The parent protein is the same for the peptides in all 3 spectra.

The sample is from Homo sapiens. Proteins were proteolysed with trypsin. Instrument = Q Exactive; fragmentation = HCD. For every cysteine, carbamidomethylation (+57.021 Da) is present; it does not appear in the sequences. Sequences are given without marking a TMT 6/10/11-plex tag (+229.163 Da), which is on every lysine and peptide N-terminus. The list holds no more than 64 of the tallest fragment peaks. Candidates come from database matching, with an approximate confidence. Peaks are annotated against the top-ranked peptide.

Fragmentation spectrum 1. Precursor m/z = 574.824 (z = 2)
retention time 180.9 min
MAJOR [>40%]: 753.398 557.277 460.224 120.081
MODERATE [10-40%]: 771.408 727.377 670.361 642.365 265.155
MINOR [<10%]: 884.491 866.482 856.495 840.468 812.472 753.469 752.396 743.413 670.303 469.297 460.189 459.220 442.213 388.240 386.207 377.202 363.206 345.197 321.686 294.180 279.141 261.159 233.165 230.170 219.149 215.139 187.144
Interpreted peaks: 120.081 -> immonium F, 187.144 -> int IT-CO, 215.139 -> int IT, 230.170 -> whole tag, 233.165 -> int LF-CO, 261.159 -> int LF, 265.155 -> y(2), 345.197 -> b(1), 442.213 -> b(2)-H2O, 460.224 -> b(2), 557.277 -> b(3), 642.365 -> a(4), 670.361 -> b(4), 743.413 -> a(5), 753.398 -> b(5)-H2O, 771.408 -> b(5), 856.495 -> a(6), 866.482 -> b(6)-H2O, 884.491 -> b(6)
Top candidate: DDPITLFV
Estimated probability: 0.99

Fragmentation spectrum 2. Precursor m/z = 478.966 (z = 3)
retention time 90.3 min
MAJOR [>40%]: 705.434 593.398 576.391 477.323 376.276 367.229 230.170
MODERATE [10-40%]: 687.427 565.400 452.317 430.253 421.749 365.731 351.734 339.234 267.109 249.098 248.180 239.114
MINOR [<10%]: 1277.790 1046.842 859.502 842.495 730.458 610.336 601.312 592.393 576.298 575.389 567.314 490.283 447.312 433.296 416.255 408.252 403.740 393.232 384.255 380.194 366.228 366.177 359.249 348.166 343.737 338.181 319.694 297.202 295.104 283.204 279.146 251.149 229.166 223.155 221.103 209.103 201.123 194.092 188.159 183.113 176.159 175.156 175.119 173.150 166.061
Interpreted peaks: 183.113 -> int VT-H2O, 201.123 -> int VT, 223.155 -> int IH-CO, 230.170 -> whole tag, 239.114 -> int HE-CO, 249.098 -> int HE-H2O, 251.149 -> int IH, 267.109 -> int HE, 297.202 -> b(3)++, 339.234 -> a(1), 348.166 -> int HEV-H2O, 359.249 -> y(1)-NH3, 365.731 -> b(4)++, 366.177 -> int HEV, 367.229 -> b(1), 376.276 -> y(1), 380.194 -> int IHE, 421.749 -> y(5)++, 430.253 -> b(5)++, 452.317 -> a(2), 477.323 -> y(2), 565.400 -> a(3), 575.389 -> b(3)-H2O, 576.391 -> y(3), 593.398 -> b(3), 687.427 -> y(4)-H2O, 705.434 -> y(4), 730.458 -> b(4), 842.495 -> y(5), 859.502 -> b(5)
Top candidate: HLIHEVTK
Estimated probability: 0.99

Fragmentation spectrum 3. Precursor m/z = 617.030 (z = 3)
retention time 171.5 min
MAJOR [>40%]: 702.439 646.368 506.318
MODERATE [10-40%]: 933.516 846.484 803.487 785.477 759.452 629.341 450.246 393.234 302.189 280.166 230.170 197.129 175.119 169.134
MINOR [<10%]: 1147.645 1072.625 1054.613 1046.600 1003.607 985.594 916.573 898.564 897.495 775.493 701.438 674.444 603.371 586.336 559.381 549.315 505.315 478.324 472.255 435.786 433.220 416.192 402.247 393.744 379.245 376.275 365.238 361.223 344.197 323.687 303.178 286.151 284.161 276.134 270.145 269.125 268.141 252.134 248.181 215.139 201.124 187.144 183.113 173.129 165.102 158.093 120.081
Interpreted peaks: 120.081 -> immonium F, 158.093 -> y(1)-NH3, 169.134 -> int PV-CO, 173.129 -> int VT-CO, 175.119 -> y(1), 183.113 -> int VT-H2O, 187.144 -> int TL-CO, 197.129 -> int PV, 201.124 -> int VT, 215.139 -> int TL, 230.170 -> whole tag, 276.134 -> int FQ, 286.151 -> y(2)-NH3, 303.178 -> y(2), 323.687 -> y(5)++, 344.197 -> int PVF, 365.238 -> a(1), 393.234 -> b(1), 433.220 -> y(3)-NH3, 450.246 -> y(3), 472.255 -> int PVFQ, 478.324 -> a(2), 506.318 -> b(2), 549.315 -> y(4), 603.371 -> b(3), 629.341 -> y(5)-NH3, 646.368 -> y(5), 674.444 -> a(4), 702.439 -> b(4), 759.452 -> y(6), 775.493 -> a(5), 785.477 -> b(5)-H2O, 803.487 -> b(5), 846.484 -> y(7), 898.564 -> b(6)-H2O, 916.573 -> b(6), 933.516 -> y(8), 985.594 -> b(7)-H2O, 1003.607 -> b(7), 1046.600 -> y(9), 1072.625 -> b(8)-H2O, 1147.645 -> y(10)
Top candidate: YLPVTLSSIPVFQR
Estimated probability: 0.99

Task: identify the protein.
Neutral alpha-glucosidase AB (GANAB, Q14697).

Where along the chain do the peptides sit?
HLIHEVTK (77-84), YLPVTLSSIPVFQR (792-805), DDPITLFV (825-832).

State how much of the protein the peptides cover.
That is 30 of 944 residues, so 3%.